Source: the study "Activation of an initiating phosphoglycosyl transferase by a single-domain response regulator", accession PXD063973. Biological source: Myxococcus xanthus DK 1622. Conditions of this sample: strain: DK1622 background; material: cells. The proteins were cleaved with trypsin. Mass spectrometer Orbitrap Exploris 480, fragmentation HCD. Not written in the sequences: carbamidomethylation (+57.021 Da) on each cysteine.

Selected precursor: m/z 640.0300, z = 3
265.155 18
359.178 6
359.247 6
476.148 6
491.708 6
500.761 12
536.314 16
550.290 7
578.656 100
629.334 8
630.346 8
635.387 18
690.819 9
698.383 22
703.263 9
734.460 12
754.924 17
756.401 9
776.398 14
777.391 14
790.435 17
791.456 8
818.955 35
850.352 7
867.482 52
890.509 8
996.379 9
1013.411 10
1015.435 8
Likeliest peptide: LAPGALSEVPVQVVFLTR with a sodium ion in place of a proton (+21.982 Da); the site is not settled [0.40]
Observed mass: 1917.068 Da
Identified fragments: 536.314 y(4); 578.656 y(16)+++; 635.387 y(5); 698.383 y(12)++; 734.460 y(6); 754.924 y(13)++; 790.435 y(14)++; 818.955 y(15)++; 867.482 y(16)++